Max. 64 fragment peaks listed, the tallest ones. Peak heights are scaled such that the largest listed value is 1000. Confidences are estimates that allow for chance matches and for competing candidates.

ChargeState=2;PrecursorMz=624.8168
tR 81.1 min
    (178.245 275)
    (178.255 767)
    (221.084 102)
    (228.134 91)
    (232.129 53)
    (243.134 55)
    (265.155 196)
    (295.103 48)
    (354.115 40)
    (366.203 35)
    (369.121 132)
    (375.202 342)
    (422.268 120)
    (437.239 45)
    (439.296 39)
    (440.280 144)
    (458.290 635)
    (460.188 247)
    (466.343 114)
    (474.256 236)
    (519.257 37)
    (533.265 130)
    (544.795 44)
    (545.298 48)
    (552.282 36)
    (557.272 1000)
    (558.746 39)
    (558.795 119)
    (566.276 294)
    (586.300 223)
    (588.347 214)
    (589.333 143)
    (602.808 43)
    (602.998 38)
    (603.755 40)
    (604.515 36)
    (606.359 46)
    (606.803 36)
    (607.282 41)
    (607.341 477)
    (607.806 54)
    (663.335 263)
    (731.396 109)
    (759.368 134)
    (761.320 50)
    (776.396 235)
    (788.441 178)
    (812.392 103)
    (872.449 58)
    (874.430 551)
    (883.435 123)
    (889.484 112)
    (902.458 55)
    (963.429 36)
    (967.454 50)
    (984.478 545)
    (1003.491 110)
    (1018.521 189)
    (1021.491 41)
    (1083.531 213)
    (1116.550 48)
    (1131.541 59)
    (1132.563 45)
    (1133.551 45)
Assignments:
* 874.430 = y8
* 984.478 = b9
* 375.202 = b3
* 566.276 = y5
* 663.335 = y6
* 586.300 = b5
* 265.155 = y2
* 759.368 = y7-H2O
* 883.435 = b8
* 1003.491 = y9-H2O
* 812.392 = b7
* 228.134 = b2
* 1131.541 = b10
* 967.454 = b9-NH3
* 437.239 = y4
* 1021.491 = y9
* 366.203 = y3
Possible peptides:
* NIFPNPEATFV [very high]
Modified residues: none
Molecular formula: C59H85N13O17
Mass error: +0.3 ppm
Intensity explained: 31%
Order taken from the database: N1-I2, P4-N5

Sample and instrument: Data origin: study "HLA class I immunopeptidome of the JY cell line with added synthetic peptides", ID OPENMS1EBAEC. Sample species: Homo sapiens. Conditions of this sample: strain: JY cell line. No digest: the peptides were measured without adding a protease. The fragmentation method was CID.